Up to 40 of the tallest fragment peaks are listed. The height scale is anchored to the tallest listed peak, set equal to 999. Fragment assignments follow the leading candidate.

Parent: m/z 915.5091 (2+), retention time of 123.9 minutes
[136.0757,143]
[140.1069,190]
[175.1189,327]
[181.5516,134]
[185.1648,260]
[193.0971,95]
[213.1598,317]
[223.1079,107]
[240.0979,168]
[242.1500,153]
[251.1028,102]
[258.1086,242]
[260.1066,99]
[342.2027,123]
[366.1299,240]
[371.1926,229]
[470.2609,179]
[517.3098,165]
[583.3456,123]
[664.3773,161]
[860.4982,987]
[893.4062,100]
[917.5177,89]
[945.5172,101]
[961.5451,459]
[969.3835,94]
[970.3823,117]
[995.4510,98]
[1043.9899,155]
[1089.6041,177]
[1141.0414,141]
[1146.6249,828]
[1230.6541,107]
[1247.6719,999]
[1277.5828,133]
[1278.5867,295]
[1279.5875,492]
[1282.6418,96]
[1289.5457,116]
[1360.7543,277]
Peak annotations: y1+ 175.1189 | a2+ 185.1648 | b2+ 213.1598 | int(EQ-H2O) 240.0979 | int(QL) 242.1500 | int(EQ) 258.1086 | b3+ 342.2027 | int(LEQ) 371.1926 | b4+ 470.2609 | y4+ 517.3098 | b5+ 583.3456 | y5+ 664.3773 | y7+ 860.4982 | y8+ 961.5451 | y9+ 1089.6041 | y10+ 1146.6249 | y11-NH3+ 1230.6541 | y11+ 1247.6719 | y12+ 1360.7543
Sequence: VLEQLTGQTPVFSK(prop)AR
Confidence: 90%
Mods: propionylation on K14; Mass error: -0.6 ppm; Explained intensity: 67%; Bond coverage: 11 of 15; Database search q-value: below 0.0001; Protein match: Large ribosomal subunit protein uL5 (RPL11, P62913); Residues: 39-54; Neutral mass: 1829.004 Da; Order taken from the database: V1-L2, P10-V11, S13-A15

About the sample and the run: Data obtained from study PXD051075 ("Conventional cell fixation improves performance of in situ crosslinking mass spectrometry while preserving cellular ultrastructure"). Species in the dataset: Escherichia coli and Homo sapiens. Enzyme: trypsin. The peptide ions were fragmented by HCD; the mass spectrometer was Orbitrap Eclipse.